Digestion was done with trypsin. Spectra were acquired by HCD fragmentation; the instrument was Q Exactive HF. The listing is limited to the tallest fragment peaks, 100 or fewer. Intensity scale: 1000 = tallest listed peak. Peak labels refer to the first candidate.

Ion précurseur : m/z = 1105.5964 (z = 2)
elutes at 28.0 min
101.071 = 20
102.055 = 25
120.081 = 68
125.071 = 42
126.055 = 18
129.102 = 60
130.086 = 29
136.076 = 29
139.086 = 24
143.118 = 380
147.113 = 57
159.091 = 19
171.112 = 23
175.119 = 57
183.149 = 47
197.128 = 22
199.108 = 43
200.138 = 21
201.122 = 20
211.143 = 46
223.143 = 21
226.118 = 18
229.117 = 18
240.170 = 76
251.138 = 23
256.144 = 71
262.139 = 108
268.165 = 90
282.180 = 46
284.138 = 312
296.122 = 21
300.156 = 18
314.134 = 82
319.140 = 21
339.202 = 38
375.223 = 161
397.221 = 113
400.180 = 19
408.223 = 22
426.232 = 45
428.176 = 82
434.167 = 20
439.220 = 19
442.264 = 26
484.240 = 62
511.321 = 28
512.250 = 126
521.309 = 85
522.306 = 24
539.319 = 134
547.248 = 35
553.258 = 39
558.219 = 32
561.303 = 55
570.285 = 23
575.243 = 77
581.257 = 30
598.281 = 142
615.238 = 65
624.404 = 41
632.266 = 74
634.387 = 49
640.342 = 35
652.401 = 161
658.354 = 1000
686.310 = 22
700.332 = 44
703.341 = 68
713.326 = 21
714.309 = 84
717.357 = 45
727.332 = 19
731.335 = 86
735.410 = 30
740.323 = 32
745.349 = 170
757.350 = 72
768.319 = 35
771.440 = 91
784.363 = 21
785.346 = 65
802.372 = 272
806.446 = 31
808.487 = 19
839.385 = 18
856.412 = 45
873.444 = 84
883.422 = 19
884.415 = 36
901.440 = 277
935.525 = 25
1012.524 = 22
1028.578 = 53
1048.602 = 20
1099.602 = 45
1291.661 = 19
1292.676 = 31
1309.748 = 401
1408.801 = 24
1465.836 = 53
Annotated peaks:
147.113: y1
262.139: y2
375.223: y3
561.303: y4
658.354: y5
771.440: y6
1028.578: y9
1099.602: y10
1309.748: y12
1465.836: y14
171.112: b1
268.165: b2
484.240: b4
598.281: b5
745.349: b6
802.372: b7
901.440: b8
129.102: y1-H2O
130.086: y1-NH3
640.342: y5-H2O
581.257: b5-NH3
784.363: b7-H2O
785.346: b7-NH3
883.422: b8-H2O
884.415: b8-NH3
143.118: a1
240.170: a2
570.285: a5
717.357: a6
873.444: a8
183.149: int(PL-CO)
197.128: int(VP)
199.108: int(PT)
201.122: int(SL)
211.143: int(PL)
229.117: int(ID)
256.144: int(PW-CO)
282.180: int(PLA)
284.138: int(PW)
296.122: int(PTD-H2O)
314.134: int(PTD)
319.140: int(NFG)
339.202: int(PLAG)
397.221: int(IPW)
426.232: int(PLAGS)
428.176: int(PTDN)
434.167: int(DNFG)
512.250: int(PWID)
539.319: int(PLAGSL)
575.243: int(PTDNF)
632.266: int(PTDNFG)
120.081: immonium F
159.091: immonium W
Possible peptides:
1. (cam)-LPTDNFGVPLAGSLIPWIDK, leaning, 80%
2. something else, doubtful, 20%
Precursor neutral mass: 2209.178 Da